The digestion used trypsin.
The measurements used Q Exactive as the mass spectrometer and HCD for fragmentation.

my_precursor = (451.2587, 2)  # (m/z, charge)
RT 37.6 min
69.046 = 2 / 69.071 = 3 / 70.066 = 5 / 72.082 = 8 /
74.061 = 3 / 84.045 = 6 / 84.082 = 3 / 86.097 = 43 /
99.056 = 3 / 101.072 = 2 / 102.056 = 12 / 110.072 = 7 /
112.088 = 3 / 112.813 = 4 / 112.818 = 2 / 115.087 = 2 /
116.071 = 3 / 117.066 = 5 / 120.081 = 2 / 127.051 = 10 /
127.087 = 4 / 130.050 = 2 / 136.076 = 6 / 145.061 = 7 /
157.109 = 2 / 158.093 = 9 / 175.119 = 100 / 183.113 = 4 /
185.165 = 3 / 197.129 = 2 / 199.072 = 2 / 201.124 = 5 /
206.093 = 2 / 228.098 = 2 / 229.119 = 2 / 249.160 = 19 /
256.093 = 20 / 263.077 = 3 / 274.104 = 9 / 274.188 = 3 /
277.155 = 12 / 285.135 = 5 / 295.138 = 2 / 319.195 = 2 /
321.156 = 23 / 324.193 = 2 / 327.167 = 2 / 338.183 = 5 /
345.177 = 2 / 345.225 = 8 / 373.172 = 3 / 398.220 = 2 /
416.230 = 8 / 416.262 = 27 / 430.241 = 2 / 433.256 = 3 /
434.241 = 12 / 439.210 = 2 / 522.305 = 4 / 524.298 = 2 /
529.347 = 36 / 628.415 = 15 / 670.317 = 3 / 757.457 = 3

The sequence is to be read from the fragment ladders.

Precursor record: m/z 451.2587 | charge 2+ | neutral mass 900.503 Da.

y series from the C-terminal end, starting value H2O + H+ (19.018):
y1 175.119: +156.101 = R
y2 274.188: +99.069 = V
y3 345.225: +71.037 = A
y4 416.262: +71.037 = A
y5 529.347: +113.085 = L/I
y6 628.415: +99.068 = V
y7 757.457: +129.042 = E
Mass difference, last y ion to MH+: 144.05 = a gap consistent with G + S

b ladder, starting at 1.007 for a proton, read from the N-terminus:
b2 145.061: +144.054 = a gap consistent with G + S
b3 274.104: +129.043 = E
b4 373.172: +99.068 = V

Partial sequence: [144.054]EVLAAVR. Read L as L or I.

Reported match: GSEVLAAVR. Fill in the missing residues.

144.054 = GS (calculated 144.053)
Peptide mass: 900.503 Da (calculated).

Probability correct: 99%
Annotation: y1 +R 175.119; y2 +V 274.188; y3 +A 345.225; y4 +A 416.262; y5 +L 529.347; y6 +V 628.415; y7 +E 757.457; b2 +GS 145.061; b3 +E 274.104; b4 +V 373.172; y1-H2O 157.109; y1-NH3 158.093; b2-H2O 127.051; b3-H2O 256.093; a2 117.066; a4 345.177; internal-EV-CO 201.124; internal-EV 229.119; imm V 72.082; imm E-H2O 84.045; imm L/I 86.097; imm E 102.056; imm R-NH3 112.088